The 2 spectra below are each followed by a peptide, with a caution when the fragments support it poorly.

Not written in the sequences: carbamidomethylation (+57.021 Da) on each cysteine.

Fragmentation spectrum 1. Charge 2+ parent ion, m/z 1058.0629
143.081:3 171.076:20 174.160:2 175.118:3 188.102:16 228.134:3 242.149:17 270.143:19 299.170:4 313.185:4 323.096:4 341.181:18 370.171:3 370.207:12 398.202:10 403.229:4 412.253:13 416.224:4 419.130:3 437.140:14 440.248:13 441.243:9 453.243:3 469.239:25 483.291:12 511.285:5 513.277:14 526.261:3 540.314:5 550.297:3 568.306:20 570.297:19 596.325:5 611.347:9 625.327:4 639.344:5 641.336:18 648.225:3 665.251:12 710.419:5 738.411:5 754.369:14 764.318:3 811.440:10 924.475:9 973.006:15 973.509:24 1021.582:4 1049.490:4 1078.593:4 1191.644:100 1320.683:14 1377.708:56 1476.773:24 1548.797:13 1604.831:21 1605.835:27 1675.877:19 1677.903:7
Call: GLPGVAGSVGEP(ox)GPLGIAGPP(ox)GAR
Probability correct: 75%
Next best: none close
Annotated peaks:
175.118: y1
416.224: y4
513.277: y5
570.297: y6
641.336: y7
811.440: y9
1021.582: y11
1078.593: y12
1191.644: y13
596.325: y13 2+
1320.683: y14
1377.708: y15
1476.773: y16
973.006: y22 2+
639.344: b8
738.411: b9
924.475: b11
611.347: a8
710.419: a9
143.081: P(ox)G-CO internal
171.076: P(ox)G internal
228.134: GVA internal
242.149: GIA internal
299.170: GIAG internal
469.239: PGVAGS internal
973.509: y22 2+ 13C

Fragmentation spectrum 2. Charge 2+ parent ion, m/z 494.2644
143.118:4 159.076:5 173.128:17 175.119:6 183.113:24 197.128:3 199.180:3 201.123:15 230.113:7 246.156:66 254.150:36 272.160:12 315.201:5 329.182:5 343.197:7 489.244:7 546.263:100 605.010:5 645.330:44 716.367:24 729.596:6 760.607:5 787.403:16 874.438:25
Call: LSAAAQEAAR
Probability correct: 75%
Next best: none close
Annotated peaks:
175.119: y1
246.156: y2
645.330: y6
716.367: y7
787.403: y8
874.438: y9
201.123: b2
272.160: b3
343.197: b4
183.113: b2-H2O
254.150: b3-H2O
173.128: a2
315.201: a4
159.076: SA internal
230.113: SAA internal

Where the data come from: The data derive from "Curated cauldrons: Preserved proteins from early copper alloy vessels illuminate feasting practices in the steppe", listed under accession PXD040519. Organism(s): Ovis aries. Proteomic analysis of food residues scraped from the inside of early copper-alloy cauldrons from Maykop-period burials, to identify which foods were cooked or served in them. Each run is the residue from one cauldron sample; there are no experimental groups. Recorded for this sample: material: food residue from copper-alloy cauldron; setting: archaeological burial context. Protease used: trypsin. Mass spectrometer: Q Exactive.